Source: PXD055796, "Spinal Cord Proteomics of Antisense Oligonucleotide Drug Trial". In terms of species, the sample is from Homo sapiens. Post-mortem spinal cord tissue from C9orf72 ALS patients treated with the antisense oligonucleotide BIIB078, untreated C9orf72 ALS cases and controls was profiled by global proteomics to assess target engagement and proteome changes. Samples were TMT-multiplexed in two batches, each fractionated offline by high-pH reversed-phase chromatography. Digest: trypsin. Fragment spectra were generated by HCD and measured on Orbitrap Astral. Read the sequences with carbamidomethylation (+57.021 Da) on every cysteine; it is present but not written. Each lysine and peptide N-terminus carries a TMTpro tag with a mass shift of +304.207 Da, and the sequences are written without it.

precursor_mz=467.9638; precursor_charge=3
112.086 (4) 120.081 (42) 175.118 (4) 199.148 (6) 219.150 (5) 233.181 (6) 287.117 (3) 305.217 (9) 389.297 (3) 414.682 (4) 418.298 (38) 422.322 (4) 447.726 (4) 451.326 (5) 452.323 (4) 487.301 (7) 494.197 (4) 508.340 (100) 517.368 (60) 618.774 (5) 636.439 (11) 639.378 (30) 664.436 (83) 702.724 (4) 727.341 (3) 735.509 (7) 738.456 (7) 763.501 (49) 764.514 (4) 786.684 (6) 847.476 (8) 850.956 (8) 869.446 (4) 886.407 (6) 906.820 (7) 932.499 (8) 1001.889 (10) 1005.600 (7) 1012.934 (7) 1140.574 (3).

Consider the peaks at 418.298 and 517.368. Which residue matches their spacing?
That is a gap of 99.070, so it matches valine (V) (residue mass 99.068).

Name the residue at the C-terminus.
Lysine (K).

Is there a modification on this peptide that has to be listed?
No.

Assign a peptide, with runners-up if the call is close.
* LVFVMGK, 99%

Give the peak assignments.
508.340: y2
664.436: b3
517.368: b2
763.501: b4
120.081: immonium F
418.298: b1
639.378: y3
636.439: a3
305.217: intact tag
735.509: a4
738.456: y4
451.326: y1

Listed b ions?
b1, b2, b3 and b4.

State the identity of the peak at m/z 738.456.
Peak m/z 738.456 -> y4: the last 4 residues (VMGK), charge 1+.